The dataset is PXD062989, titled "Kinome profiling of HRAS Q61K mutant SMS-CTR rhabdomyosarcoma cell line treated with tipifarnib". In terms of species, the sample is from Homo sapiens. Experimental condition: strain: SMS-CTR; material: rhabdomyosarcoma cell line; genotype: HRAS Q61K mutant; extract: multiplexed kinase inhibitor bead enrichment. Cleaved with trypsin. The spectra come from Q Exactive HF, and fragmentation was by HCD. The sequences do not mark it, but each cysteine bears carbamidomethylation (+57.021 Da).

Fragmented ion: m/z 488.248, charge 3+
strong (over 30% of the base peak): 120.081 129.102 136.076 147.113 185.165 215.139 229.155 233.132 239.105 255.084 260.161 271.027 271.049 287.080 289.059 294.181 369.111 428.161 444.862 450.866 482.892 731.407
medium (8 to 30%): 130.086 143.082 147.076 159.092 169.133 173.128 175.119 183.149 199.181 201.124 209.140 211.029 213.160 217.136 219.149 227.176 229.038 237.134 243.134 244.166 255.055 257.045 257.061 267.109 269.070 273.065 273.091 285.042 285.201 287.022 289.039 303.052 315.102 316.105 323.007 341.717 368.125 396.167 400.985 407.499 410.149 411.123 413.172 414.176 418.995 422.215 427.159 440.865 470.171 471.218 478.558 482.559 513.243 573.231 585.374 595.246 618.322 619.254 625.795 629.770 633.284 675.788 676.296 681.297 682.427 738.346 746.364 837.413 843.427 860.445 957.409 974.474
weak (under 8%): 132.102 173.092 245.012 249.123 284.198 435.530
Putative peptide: LVFEHVNNTDFK (confidence 85%); or something unlisted (confidence 15%)
Calculated monoisotopic mass: 1461.7252 Da
Intensity explained: 19%
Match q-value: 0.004
Neutral mass: 1461.722 Da
Termini: one end was not made by the enzyme
Order taken from the database: L1-V2, F3-E4, N7-D10
Annotation: 147.113 = y1, 294.181 = y2, 738.346 = y6, 837.413 = y7, 974.474 = y8, 625.795 = y10++, 213.160 = b2, 129.102 = y1-H2O, 130.086 = y1-NH3, 185.165 = a2, 120.081 = immonium F